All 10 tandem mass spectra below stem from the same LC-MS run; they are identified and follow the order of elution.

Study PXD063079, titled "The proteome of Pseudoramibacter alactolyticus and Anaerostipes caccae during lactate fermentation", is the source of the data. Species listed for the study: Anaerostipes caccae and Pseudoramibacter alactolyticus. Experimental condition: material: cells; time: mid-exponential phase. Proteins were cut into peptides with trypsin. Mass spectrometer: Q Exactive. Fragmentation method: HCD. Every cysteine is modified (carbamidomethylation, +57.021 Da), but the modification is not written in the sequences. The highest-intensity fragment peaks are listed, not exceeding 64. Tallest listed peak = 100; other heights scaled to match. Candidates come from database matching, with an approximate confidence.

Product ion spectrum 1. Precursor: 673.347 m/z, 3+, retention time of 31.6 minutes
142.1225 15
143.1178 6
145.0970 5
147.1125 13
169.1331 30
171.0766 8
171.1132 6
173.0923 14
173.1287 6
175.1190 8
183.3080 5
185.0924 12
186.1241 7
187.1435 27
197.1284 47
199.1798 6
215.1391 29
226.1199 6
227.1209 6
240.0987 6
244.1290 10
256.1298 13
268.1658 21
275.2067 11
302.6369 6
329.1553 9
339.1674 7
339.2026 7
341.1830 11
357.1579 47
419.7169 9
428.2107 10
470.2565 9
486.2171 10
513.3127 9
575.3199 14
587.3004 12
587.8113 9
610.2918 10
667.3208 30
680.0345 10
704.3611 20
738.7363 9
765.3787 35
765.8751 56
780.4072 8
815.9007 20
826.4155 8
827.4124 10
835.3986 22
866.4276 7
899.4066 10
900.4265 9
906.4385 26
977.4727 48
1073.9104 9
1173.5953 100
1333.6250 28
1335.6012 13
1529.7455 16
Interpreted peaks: 143.1178 -> internal-VA-CO, 145.0970 -> internal-TA-CO, 147.1125 -> y1, 171.1132 -> internal-VA, 173.0923 -> internal-TA, 187.1435 -> a2, 197.1284 -> b2-H2O, 215.1391 -> b2, 244.1290 -> internal-DK, 268.1658 -> b3-H2O, 275.2067 -> y2, 339.2026 -> internal-PVAA, 357.1579 -> internal-PVC, 470.2565 -> b5-H2O, 575.3199 -> y5, 587.3004 -> y11++, 667.3208 -> y12++, 704.3611 -> y6, 765.3787 -> y14++, 765.8751 -> y14++ isotope, 815.9007 -> y15++, 826.4155 -> b8-H2O, 827.4124 -> b8-H2O isotope, 835.3986 -> y7, 866.4276 -> y16++, 906.4385 -> y8, 977.4727 -> y9, 1173.5953 -> y11, 1333.6250 -> y12, 1529.7455 -> y14
Plausible peptides:
- ITATTPVCPVAAMENADKK with an M+1 precursor - 99%

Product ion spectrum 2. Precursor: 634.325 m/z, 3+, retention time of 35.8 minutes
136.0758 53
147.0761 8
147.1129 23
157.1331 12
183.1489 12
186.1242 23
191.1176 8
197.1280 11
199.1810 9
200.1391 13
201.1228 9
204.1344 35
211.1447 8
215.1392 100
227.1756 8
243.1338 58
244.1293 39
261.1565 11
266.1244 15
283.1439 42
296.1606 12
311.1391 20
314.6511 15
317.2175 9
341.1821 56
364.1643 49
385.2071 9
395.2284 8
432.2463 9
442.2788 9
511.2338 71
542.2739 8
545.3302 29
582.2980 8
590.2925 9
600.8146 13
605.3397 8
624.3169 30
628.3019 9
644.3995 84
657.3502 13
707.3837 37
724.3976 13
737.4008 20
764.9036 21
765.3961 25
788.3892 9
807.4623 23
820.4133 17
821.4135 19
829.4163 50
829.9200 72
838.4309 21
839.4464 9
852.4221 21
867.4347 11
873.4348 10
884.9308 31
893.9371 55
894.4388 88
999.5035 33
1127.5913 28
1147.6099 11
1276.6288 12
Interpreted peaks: 147.1129 -> y1, 186.1242 -> y2-H2O, 199.1810 -> internal-LI-CO, 204.1344 -> y2, 215.1392 -> a2, 227.1756 -> internal-LI, 243.1338 -> b2, 364.1643 -> y3, 511.2338 -> y4, 624.3169 -> y5, 707.3837 -> y12++, 737.4008 -> y6, 820.4133 -> y14-H2O++, 829.4163 -> y14++, 829.9200 -> y14++ isotope, 852.4221 -> y7, 884.9308 -> y15-H2O++, 893.9371 -> y15++, 894.4388 -> y15++ isotope, 999.5035 -> y8, 1127.5913 -> y9
Plausible peptides:
- IEEDTGKKFDLIFCGK with an M+1 precursor - 99%

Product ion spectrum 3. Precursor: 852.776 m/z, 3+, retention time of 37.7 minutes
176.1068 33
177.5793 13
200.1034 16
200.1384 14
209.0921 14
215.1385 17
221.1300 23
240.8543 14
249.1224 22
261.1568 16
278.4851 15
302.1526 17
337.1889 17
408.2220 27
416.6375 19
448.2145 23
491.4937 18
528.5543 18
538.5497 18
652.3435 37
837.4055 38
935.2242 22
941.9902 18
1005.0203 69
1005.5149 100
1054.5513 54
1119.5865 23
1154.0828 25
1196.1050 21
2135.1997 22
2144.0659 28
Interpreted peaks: 200.1034 -> internal-AQ, 215.1385 -> internal-LT, 221.1300 -> a2, 249.1224 -> b2, 261.1568 -> y2, 302.1526 -> b3-H2O, 408.2220 -> y3, 448.2145 -> b4, 652.3435 -> y5, 1005.0203 -> y17++, 1005.5149 -> y17++ isotope, 1054.5513 -> y18++, 1154.0828 -> y20++, 1196.1050 -> b21-H2O++
Plausible peptides:
- FTAQVYVLTKDEGGRHTPFFNK with an M+1 precursor - 90%

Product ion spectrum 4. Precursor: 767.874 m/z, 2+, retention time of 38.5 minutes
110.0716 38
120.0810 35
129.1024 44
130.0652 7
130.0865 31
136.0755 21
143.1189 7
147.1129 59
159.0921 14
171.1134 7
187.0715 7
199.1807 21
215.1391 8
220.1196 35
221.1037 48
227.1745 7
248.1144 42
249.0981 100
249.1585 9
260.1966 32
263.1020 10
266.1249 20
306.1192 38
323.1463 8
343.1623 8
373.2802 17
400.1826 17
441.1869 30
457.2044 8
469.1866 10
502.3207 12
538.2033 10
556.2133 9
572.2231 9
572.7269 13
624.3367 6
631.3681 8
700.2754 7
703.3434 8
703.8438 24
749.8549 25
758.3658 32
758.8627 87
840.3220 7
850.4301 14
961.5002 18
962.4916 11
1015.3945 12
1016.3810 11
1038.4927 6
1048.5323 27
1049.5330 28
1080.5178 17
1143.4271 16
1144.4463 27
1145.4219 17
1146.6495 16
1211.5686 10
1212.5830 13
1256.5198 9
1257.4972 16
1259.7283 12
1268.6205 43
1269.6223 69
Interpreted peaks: 110.0716 -> immonium H, 129.1024 -> y1-H2O, 130.0865 -> y1-NH3, 136.0755 -> immonium Y, 147.1129 -> y1, 159.0921 -> immonium W, 199.1807 -> internal-LL-CO, 227.1745 -> internal-LL, 248.1144 -> b2-H2O, 249.0981 -> b2-NH3, 260.1966 -> y2, 266.1249 -> b2, 306.1192 -> b3-NH3, 323.1463 -> b3, 373.2802 -> y3, 469.1866 -> b4-NH3, 502.3207 -> y4, 556.2133 -> b5-NH3, 572.2231 -> b10-H2O++, 572.7269 -> b10-NH3++, 631.3681 -> y5, 700.2754 -> b7-NH3, 703.3434 -> y12++, 703.8438 -> y12++ isotope, 758.3658 -> precursor-H2O++, 758.8627 -> precursor-NH3++, 961.5002 -> y8, 1015.3945 -> b9-NH3, 1048.5323 -> y9, 1049.5330 -> y9 isotope, 1268.6205 -> y11, 1269.6223 -> y11 isotope
Plausible peptides:
- QHGYSGSWEELLK with an M+1 precursor - 99%

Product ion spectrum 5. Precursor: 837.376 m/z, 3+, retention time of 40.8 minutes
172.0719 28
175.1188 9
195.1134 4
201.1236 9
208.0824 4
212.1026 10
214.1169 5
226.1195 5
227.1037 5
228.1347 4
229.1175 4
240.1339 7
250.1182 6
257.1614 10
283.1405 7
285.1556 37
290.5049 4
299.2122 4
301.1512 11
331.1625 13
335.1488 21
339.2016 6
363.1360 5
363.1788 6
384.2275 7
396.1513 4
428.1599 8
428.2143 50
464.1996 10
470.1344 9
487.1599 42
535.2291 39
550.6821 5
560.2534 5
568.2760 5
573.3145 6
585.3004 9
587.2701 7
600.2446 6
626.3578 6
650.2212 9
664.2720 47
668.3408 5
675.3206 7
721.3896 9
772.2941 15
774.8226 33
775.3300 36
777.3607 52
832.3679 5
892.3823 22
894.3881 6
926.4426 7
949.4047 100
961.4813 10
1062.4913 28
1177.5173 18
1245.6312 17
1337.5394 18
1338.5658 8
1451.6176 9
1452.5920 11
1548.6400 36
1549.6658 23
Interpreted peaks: 172.0719 -> b2, 175.1188 -> y1, 201.1236 -> internal-DL-CO, 212.1026 -> internal-PN, 214.1169 -> internal-VN, 228.1347 -> internal-NI, 229.1175 -> internal-DL, 257.1614 -> a3, 283.1405 -> internal-VNS-H2O, 285.1556 -> b3, 301.1512 -> internal-VNS, 335.1488 -> y2, 384.2275 -> b4, 487.1599 -> internal-PNCD, 535.2291 -> y4, 568.2760 -> b6-NH3, 585.3004 -> b6, 600.2446 -> internal-PNCDL, 664.2720 -> y5, 774.8226 -> y13++, 775.3300 -> y13++ isotope, 777.3607 -> y6, 892.3823 -> y7, 949.4047 -> y8, 961.4813 -> b9, 1062.4913 -> y9, 1177.5173 -> y10, 1337.5394 -> y11, 1548.6400 -> y13
Plausible peptides:
- GNIVNSVNYPNCDLGDIEAECR with an M+1 precursor - 98%

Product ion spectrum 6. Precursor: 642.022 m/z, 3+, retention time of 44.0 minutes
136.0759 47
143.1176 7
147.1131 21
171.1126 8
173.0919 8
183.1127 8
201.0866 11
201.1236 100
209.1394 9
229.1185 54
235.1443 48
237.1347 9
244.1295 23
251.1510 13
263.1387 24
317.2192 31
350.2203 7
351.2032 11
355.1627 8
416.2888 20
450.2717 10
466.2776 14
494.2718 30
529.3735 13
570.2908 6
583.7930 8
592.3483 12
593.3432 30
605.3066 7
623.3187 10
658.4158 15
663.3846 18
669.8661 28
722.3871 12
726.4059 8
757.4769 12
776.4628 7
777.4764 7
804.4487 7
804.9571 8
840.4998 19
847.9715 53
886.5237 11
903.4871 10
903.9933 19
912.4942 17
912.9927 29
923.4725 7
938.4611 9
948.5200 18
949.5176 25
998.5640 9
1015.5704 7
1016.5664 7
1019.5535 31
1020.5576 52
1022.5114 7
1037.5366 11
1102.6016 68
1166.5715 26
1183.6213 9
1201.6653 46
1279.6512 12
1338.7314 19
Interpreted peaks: 143.1176 -> internal-GI-CO, 147.1131 -> y1, 171.1126 -> internal-GI, 201.1236 -> a2, 209.1394 -> internal-HV-CO, 229.1185 -> b2, 237.1347 -> internal-HV, 244.1295 -> internal-SGV, 251.1510 -> internal-LH, 317.2192 -> y3, 350.2203 -> internal-VLH, 355.1627 -> b4-H2O, 416.2888 -> y4, 529.3735 -> y5, 583.7930 -> b11++, 658.4158 -> y6, 669.8661 -> y12++, 722.3871 -> b7, 726.4059 -> y13++, 757.4769 -> y7, 804.4487 -> y15++, 804.9571 -> y15++ isotope, 847.9715 -> y16++, 886.5237 -> y8, 903.4871 -> y17-H2O++, 903.9933 -> y17-NH3++, 912.4942 -> y17++, 912.9927 -> y17++ isotope, 1015.5704 -> y9, 1016.5664 -> y9 isotope, 1037.5366 -> b10, 1102.6016 -> y10, 1166.5715 -> b11, 1201.6653 -> y11, 1338.7314 -> y12
Plausible peptides:
- VESGVLHVSEEVEIVGIK with an M+1 precursor - 99%

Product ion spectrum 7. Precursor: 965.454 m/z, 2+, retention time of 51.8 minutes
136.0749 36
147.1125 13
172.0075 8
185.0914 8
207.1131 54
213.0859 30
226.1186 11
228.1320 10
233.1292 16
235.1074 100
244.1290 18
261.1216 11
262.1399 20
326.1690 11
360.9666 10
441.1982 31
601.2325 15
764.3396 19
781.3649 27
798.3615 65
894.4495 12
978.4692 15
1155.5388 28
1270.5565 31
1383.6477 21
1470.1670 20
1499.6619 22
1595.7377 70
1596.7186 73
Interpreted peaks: 136.0749 -> immonium Y, 147.1125 -> y1, 185.0914 -> internal-PD-CO, 207.1131 -> a2, 213.0859 -> internal-PD, 235.1074 -> b2, 244.1290 -> y2-H2O, 262.1399 -> y2, 326.1690 -> internal-PDL, 441.1982 -> internal-PDLD, 764.3396 -> y6-NH3, 781.3649 -> y6, 798.3615 -> y13++, 894.4495 -> y7, 978.4692 -> y8-NH3, 1155.5388 -> y9, 1270.5565 -> y10, 1383.6477 -> y11, 1595.7377 -> y13
Plausible peptides:
- AYVPDLDCTIQEYVDK with an M+1 precursor - 99%

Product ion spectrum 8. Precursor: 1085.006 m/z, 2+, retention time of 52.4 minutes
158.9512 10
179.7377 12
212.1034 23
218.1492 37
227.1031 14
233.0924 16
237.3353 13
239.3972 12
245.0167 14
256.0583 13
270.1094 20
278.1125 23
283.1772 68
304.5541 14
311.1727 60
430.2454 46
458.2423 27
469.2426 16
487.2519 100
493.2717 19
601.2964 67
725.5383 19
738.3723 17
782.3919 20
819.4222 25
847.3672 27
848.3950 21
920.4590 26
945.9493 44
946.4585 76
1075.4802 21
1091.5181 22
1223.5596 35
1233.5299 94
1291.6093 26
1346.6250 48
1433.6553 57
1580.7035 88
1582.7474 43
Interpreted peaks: 212.1034 -> internal-NP, 218.1492 -> y2, 270.1094 -> internal-PGD, 278.1125 -> b2, 311.1727 -> internal-PGGV, 458.2423 -> internal-PGGVF, 469.2426 -> y5-H2O, 487.2519 -> y5, 601.2964 -> y6, 847.3672 -> y8, 945.9493 -> y19++, 946.4585 -> y19++ isotope, 1075.4802 -> y10, 1233.5299 -> y12, 1346.6250 -> y13, 1433.6553 -> y14, 1580.7035 -> y15
Plausible peptides:
- YNPGGVFSLGTDIMDNPGDAK with an M+1 precursor - 99%

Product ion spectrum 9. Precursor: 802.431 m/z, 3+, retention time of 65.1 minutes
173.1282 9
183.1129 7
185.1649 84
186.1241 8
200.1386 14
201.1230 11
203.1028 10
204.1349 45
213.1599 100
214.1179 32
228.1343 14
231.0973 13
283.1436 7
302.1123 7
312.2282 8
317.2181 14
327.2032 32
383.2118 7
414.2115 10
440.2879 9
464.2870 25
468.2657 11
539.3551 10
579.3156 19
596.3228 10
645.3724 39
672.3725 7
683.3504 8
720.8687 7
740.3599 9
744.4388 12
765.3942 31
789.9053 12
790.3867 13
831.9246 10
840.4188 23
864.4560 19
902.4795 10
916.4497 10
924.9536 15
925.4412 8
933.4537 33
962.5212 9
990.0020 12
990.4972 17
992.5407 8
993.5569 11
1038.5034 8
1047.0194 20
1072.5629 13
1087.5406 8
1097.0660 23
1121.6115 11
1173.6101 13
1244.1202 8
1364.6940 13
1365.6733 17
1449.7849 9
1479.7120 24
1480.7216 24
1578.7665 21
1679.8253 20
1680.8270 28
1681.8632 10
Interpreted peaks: 173.1282 -> internal-TV-CO, 183.1129 -> internal-TV-H2O, 185.1649 -> a2, 186.1241 -> y2-H2O, 200.1386 -> internal-NL-CO, 201.1230 -> internal-TV, 204.1349 -> y2, 213.1599 -> b2, 214.1179 -> internal-VN, 228.1343 -> internal-NL, 302.1123 -> internal-WD, 312.2282 -> b3, 317.2181 -> y3, 327.2032 -> internal-LVN, 414.2115 -> internal-NLW, 440.2879 -> internal-LVNL, 464.2870 -> y4, 539.3551 -> b5, 579.3156 -> y5, 740.3599 -> y12++, 765.3942 -> y6, 840.4188 -> y14++, 864.4560 -> y7, 924.9536 -> y15-NH3++, 933.4537 -> y15++, 990.0020 -> y16++, 990.4972 -> y16++ isotope, 1038.5034 -> y17-NH3++, 1047.0194 -> y17++, 1087.5406 -> y18-H2O++, 1121.6115 -> y9, 1364.6940 -> y11, 1479.7120 -> y12, 1480.7216 -> y12 isotope, 1578.7665 -> y13, 1679.8253 -> y14, 1680.8270 -> y14 isotope
Plausible peptides:
- VLVNLWTVDNEEKVWDFIGK with an M+1 precursor - 99%

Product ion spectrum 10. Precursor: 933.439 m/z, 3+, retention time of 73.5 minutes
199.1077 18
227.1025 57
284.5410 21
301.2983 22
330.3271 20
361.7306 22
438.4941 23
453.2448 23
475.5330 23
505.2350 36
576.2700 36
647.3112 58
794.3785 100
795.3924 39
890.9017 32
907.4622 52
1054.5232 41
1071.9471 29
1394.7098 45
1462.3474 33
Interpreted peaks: 199.1077 -> internal-TP, 227.1025 -> internal-PE, 505.2350 -> y4, 576.2700 -> y5, 647.3112 -> y6, 794.3785 -> y7, 907.4622 -> y8, 1054.5232 -> y9
Plausible peptides:
- SGQCYTTFIEDTPELFLFAASQDR with an M+2 precursor - 90%